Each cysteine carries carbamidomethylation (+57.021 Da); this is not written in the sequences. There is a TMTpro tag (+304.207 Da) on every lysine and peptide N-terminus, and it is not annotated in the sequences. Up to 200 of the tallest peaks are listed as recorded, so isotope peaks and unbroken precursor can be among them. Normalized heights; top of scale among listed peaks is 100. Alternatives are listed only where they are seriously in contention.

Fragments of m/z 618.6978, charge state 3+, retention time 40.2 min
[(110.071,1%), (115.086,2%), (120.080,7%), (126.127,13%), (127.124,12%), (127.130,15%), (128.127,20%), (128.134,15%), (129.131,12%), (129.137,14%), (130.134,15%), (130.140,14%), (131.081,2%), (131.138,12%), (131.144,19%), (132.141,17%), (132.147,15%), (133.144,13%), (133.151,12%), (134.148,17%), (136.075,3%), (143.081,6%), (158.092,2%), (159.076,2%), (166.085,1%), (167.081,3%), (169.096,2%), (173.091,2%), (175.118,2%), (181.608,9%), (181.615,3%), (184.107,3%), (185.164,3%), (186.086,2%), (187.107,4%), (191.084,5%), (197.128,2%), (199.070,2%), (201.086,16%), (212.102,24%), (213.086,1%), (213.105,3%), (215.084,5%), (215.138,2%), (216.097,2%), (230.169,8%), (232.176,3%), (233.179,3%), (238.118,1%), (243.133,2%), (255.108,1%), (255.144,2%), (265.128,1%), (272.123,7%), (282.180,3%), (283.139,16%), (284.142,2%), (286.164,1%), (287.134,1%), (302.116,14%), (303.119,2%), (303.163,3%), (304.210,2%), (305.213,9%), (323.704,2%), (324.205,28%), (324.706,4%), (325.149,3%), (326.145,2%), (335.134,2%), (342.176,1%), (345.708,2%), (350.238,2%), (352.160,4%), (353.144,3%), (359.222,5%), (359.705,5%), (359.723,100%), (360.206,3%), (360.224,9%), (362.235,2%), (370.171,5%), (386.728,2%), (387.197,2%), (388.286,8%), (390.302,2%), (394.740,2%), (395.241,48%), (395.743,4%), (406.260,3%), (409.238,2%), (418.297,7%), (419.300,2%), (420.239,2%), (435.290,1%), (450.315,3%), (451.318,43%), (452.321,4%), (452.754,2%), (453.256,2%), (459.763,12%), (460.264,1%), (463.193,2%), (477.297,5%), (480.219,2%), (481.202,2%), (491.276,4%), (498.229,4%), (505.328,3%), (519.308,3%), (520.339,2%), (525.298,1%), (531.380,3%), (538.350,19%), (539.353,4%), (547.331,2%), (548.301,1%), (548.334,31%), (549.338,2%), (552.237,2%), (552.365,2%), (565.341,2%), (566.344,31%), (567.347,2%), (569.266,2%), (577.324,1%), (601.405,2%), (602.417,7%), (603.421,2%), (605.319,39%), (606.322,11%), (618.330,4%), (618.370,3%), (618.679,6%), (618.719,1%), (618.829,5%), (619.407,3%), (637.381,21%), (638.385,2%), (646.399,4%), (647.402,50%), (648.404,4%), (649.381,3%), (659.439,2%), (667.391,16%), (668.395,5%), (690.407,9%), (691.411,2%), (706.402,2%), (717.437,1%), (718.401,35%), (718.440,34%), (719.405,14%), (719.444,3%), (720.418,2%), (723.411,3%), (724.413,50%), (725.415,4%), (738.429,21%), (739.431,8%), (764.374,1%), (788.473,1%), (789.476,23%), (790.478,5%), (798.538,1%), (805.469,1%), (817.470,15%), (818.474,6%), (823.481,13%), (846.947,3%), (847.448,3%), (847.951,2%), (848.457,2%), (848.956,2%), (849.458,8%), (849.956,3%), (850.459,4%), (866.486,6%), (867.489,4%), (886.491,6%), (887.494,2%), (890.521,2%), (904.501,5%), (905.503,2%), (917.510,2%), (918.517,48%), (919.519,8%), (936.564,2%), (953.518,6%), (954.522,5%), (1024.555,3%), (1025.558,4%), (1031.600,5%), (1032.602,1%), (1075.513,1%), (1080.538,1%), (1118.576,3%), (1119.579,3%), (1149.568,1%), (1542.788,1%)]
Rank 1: TAAVAAELVSADK - 0.99
Modifications: only the fixed ones; Formula: C69[13C]14H142N16[15N]4O26; Error: -2.1 ppm; Intensity explained: 44%; Bonds covered: 12 of 12; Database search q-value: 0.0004; From protein: Nuclear autoantigenic sperm protein (NASP, P49321); Residues: 8-20; Taxon: Homo sapiens; Peptide ends: one end was not made by the enzyme
Peaks accounted for: 647.40 b4, 724.41 y4, 918.52 b7, 451.32 y1, 718.44 b5, 566.34 y2, 548.33 b3, 789.48 b6, 637.38 y3, 128.13 tag reporter, 131.14 tag reporter, 132.14 tag reporter, 134.15 tag reporter, 128.13 tag reporter, 130.13 tag reporter, 132.15 tag reporter, 127.13 tag reporter, 130.14 tag reporter, 129.14 tag reporter, 133.14 tag reporter, 126.13 tag reporter, 823.48 y5, 131.14 tag reporter, 133.15 tag reporter, 127.12 tag reporter, 129.13 tag reporter, 305.21 cleaved tag, 919.52 b7+i, 272.12 int. AAE, 477.30 b2, 1031.60 b8, 790.48 b6+i, 725.42 y4+i, 648.40 b4+i, 452.32 y1+i, 406.26 b1, 719.44 b5+i, 619.41 a4, 890.52 a7, 567.35 y2+i, 706.40 y4-H2O, 520.34 a3, 549.34 b3+i, 936.56 y6, 638.39 y3+i, 805.47 y5-H2O, 1032.60 b8+i

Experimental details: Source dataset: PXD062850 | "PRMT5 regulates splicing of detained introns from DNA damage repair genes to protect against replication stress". The origin of the sample is Homo sapiens. Urea lysis, reduction and alkylation, chloroform-methanol precipitation, LysC/trypsin digestion, TMT labelling, basic pH reversed-phase fractionation (96 concatenated to 24, 12 analysed), LC-MS/MS on Orbitrap Eclipse. Recorded for this sample: material: Merkel cell carcinoma cells. Proteolytic enzyme: trypsin. Precursors were fragmented using HCD; instrument: Orbitrap Eclipse.